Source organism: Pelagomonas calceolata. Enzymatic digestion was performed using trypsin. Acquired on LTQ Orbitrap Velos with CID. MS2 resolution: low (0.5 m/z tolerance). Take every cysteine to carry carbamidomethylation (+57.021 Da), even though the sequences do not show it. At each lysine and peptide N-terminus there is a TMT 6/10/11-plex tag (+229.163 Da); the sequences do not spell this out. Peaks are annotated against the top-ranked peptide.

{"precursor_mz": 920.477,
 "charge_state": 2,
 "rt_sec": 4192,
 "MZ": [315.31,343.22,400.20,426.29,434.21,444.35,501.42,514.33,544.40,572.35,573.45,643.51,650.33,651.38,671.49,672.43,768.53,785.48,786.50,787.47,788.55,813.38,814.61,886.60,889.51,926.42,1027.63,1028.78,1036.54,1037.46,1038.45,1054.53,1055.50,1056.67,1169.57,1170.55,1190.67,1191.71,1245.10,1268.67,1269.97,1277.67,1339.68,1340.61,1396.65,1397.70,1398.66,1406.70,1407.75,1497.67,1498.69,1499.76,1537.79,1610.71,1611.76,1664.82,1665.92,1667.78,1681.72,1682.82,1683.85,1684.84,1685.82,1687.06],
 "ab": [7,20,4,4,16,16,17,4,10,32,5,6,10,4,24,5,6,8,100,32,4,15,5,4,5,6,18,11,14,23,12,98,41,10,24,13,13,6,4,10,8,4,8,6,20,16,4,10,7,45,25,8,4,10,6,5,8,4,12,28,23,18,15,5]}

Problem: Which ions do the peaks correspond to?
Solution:
786.50,b(6)
1054.53,y(9)
1497.67,y(14)
1055.50,y(9)+i
787.47,b(6)+i
572.35,b(4)
1498.69,y(14)+i
671.49,b(5)
1169.57,y(10)
1037.46,y(9)-NH3
1396.65,y(13)
343.22,b(1)
1027.63,b(8)
501.42,b(3)
1397.70,y(13)+i
444.35,b(2)
434.21,y(4)
813.38,y(7)
1036.54,y(9)-H2O
1170.55,y(10)+i
1190.67,b(9)
1038.45,y(9)-NH3+i
1028.78,b(8)+i
544.40,a(4)
1268.67,y(11)
650.33,y(6)
1406.70,b(11)
1339.68,y(12)
1665.92,b(14)
315.31,a(1)
1407.75,b(11)+i
768.53,b(6)-H2O
643.51,a(5)
926.42,y(8)
1340.61,y(12)+i
1191.71,b(9)+i
672.43,b(5)+i
573.45,b(4)+i
651.38,y(6)+i
886.60,a(7)
1277.67,b(10)
1537.79,b(12)
426.29,b(2)-H2O

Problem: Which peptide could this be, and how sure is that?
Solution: LTGAVDQLYSEMAGR, very strong

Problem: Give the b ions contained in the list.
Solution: b1, b2, b3, b4, b5, b6, b8, b9, b10, b11, b12 and b14.

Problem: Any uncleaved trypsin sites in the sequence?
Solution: Missed cleavages: none.

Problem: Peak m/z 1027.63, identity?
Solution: At m/z 1027.63: b(8), corresponding to the first 8 residues (LTGAVDQL), charge 1+.